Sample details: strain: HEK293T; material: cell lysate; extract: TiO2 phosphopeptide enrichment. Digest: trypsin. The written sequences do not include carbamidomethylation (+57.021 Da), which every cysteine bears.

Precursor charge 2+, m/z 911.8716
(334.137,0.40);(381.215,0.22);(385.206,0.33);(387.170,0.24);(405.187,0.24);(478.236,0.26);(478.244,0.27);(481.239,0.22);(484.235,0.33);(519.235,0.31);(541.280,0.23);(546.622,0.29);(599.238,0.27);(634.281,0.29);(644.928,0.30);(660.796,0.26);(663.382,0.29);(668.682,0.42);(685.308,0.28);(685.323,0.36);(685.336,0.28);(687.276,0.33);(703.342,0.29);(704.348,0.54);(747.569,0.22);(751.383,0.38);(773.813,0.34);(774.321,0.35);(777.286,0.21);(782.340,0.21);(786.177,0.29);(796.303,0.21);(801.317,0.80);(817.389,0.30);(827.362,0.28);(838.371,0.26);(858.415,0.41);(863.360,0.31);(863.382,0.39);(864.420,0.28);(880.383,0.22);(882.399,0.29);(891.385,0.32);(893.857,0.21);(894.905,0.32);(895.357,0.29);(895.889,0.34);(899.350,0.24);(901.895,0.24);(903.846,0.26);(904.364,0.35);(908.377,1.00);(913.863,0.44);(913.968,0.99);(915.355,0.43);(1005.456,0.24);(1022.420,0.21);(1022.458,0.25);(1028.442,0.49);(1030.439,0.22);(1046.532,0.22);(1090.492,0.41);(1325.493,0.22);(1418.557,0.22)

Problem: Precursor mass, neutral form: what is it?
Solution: 1821.729 Da. Working: subtract the proton mass 1.00728 from the m/z, then multiply by 2.

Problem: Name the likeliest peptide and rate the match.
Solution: EFGATECINPQDFS[Phospho]K (99%)

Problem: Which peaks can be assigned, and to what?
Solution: {"b3": 334.14, "b4-18": 387.17, "y11-98^2": 660.80, "y6-98": 703.34, "y13^2": 773.81, "y13^2+i": 774.32, "b7-18": 777.29, "y6": 801.32, "y7-98": 817.39, "a8": 880.38, "b8": 908.38, "y7": 915.36, "b9": 1022.42, "y8": 1028.44, "y9-98": 1090.49, "y11": 1418.56}

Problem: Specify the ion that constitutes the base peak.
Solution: m/z 908.377, ion b8, the first 8 residues (EFGATECI), charge 1+.